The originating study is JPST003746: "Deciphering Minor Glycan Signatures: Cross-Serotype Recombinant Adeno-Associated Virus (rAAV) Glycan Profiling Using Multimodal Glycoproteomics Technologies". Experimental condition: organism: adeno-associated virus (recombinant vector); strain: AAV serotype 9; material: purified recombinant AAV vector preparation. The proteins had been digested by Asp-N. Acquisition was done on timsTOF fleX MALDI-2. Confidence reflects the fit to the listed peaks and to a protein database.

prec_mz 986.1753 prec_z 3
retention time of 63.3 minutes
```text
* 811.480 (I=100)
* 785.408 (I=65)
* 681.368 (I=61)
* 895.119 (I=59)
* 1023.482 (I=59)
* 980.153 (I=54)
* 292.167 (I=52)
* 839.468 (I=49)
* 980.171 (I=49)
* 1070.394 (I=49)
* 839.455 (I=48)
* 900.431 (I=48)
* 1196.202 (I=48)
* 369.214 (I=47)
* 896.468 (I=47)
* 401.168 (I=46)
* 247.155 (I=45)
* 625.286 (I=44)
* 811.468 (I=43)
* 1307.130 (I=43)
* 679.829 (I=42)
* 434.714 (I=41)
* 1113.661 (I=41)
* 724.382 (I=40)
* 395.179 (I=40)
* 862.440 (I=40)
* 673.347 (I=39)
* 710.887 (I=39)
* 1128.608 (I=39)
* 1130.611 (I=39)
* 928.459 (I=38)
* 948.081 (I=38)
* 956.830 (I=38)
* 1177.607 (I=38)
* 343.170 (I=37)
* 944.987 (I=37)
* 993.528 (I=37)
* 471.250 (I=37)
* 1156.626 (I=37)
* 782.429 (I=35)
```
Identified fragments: 471.250: y5+; 785.408: y8+; 900.431: y9+; 839.468: b8+; 993.528: b10+; 1156.626: b11+; 724.382: b13++; 811.468: a8+; 1128.608: a11+; 980.171: prec-H2O+++
Peptide: DNARGLVLPGYKYLGPGN(deam)GLDKGEPVNAA
P(correct): 0.75